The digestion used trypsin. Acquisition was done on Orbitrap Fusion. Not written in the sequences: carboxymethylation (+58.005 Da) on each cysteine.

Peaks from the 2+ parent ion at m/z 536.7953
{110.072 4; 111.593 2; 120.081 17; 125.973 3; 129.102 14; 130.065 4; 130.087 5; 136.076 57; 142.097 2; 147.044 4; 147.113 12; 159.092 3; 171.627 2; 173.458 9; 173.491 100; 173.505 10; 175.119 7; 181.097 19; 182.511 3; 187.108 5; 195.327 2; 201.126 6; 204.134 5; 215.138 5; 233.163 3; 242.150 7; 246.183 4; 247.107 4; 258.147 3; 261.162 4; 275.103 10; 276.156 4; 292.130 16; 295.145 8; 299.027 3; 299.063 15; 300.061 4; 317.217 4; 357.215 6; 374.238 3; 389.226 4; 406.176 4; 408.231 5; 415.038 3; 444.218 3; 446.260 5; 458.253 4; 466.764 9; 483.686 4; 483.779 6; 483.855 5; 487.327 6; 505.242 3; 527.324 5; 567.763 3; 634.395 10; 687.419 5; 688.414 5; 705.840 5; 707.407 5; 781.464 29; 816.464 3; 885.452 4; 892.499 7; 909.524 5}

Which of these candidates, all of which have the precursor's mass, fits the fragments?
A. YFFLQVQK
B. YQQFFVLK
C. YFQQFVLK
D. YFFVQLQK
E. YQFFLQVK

Option E: YQFFLQVK. b and y ion matches: 3 for A, 4 for B, 3 for C, 2 for D and 8 for E.

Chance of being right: 99%
Fragment assignments: 147.113: y1 | 246.183: y2 | 374.238: y3 | 487.327: y4 | 634.395: y5 | 781.464: y6 | 909.524: y7 | 292.130: b2 | 129.102: y1-H2O | 130.087: y1-NH3 | 357.215: y3-NH3 | 892.499: y7-NH3 | 275.103: b2-NH3 | 408.231: int FFL | 120.081: Imm-F | 136.076: Imm-Y